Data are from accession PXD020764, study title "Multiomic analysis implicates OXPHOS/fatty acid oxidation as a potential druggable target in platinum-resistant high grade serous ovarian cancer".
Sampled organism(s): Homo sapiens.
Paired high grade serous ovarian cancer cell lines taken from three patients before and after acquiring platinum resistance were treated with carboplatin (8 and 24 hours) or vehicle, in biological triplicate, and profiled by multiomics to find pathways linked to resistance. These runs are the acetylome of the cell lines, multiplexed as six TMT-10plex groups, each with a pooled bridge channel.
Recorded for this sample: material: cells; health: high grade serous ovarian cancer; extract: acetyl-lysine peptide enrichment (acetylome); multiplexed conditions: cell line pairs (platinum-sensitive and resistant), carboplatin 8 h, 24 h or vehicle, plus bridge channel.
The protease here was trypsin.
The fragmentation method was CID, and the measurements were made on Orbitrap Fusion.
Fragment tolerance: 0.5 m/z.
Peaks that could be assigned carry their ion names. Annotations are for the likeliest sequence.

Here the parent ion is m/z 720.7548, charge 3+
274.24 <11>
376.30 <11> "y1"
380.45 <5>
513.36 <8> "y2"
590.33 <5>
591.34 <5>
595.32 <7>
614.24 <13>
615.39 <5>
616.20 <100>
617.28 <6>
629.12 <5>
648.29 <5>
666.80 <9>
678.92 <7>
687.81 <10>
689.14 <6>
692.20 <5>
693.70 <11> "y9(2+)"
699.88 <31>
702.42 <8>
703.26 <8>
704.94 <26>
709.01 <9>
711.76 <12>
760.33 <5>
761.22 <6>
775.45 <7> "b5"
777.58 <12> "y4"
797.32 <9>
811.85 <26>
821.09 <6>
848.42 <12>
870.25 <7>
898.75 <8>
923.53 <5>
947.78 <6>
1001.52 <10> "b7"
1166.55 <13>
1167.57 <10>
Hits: {"[+229.1629]-LFTPSPEIVK[+42.0106]YTHK[+229.1629]": "99%"}
Monoisotopic mass: 2159.2396 Da
Mass error: +1.4 ppm
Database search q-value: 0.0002
Species: Homo sapiens
Neutral mass: 2159.243 Da